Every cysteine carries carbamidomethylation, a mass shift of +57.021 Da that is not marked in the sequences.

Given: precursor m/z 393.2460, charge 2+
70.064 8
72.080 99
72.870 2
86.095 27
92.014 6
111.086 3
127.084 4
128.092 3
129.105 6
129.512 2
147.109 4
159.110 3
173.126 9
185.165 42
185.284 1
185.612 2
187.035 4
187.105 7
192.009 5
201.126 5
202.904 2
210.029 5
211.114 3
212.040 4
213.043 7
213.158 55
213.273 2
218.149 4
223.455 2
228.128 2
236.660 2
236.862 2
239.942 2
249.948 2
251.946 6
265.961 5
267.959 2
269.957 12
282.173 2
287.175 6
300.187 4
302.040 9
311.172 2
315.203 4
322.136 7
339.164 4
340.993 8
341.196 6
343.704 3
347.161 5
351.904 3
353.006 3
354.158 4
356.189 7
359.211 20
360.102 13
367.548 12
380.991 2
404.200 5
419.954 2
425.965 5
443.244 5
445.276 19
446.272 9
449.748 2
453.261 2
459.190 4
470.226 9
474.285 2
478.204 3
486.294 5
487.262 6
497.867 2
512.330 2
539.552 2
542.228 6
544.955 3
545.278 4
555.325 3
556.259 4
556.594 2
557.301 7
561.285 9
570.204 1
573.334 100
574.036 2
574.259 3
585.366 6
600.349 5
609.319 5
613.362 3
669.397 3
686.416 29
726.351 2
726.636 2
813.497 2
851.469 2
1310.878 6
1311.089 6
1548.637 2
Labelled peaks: 72.08 Imm-V, 686.42 y(6), 173.13 a(2), 70.06 Imm-P, 585.37 y(5), 201.13 b(2), 486.29 y(4), 315.20 y(3), 218.15 y(2), 300.19 b(3), 669.40 y(6)-NH3
Assignment: VTVK[+43.0058]PAK
Confidence: low
Measured neutral mass: 784.477 Da

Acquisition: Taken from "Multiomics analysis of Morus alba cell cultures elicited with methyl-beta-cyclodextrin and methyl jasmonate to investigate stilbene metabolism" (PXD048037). Species of origin: Morus alba. Sample details: material: suspension culture cells; extract: total protein, phenol extraction, tryptic digest. The digesting enzyme was trypsin. How were the spectra acquired? On 6550 iFunnel Q-TOF LC/MS, using CID.